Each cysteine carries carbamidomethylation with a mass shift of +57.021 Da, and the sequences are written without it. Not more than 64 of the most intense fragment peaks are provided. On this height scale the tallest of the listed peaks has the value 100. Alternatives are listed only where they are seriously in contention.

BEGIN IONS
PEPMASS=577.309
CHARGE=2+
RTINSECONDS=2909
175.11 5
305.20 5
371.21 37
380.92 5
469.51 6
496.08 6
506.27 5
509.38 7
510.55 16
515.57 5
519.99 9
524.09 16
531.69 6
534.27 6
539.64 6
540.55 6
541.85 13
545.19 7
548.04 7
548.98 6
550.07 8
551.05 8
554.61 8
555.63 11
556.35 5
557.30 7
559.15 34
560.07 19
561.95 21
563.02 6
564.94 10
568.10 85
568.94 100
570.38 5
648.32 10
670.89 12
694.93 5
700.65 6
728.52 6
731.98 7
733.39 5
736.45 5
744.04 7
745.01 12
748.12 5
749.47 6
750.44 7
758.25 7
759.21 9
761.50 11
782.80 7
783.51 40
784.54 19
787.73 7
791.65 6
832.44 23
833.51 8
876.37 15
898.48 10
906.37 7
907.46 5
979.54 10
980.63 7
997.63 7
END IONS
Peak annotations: 175.11: y1 +R, 506.27: y4 +IAF, 783.51: y6 +NY, 898.48: y7 +D, 997.63: y8 +V, 371.21: b3 +RVD, 648.32: b5 +NY, 761.50: b6 +I, 832.44: b7 +A, 979.54: b8 +F, 305.20: y2-NH3, 733.39: a6, 568.10: p-H2O(2+), 784.54: y6+i, 833.51: b7+i, 980.63: b8+i
ID: RVDNYIAFR
Est. probability: 99%
Also possible: none found
Mods: none
Share of listed intensity explained: 36%
Cleavages seen: 7 of 8
Residues whose order the peaks leave open: N4-Y5

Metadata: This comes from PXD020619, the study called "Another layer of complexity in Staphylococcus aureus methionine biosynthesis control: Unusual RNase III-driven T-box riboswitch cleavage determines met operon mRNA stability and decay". Species sampled: Staphylococcus aureus subsp. aureus str. Newman. Recorded for this sample: strain: Newman; material: cells; medium: chemically defined medium without methionine; treatment: methionine addition after methionine deprivation; dose: 10 mM methionine; time: 60 min after methionine addition; method: Orbitrap Elite, label-free. The digestion used trypsin. Frag. method: CID. Expect fragment mass errors of up to 0.5 m/z.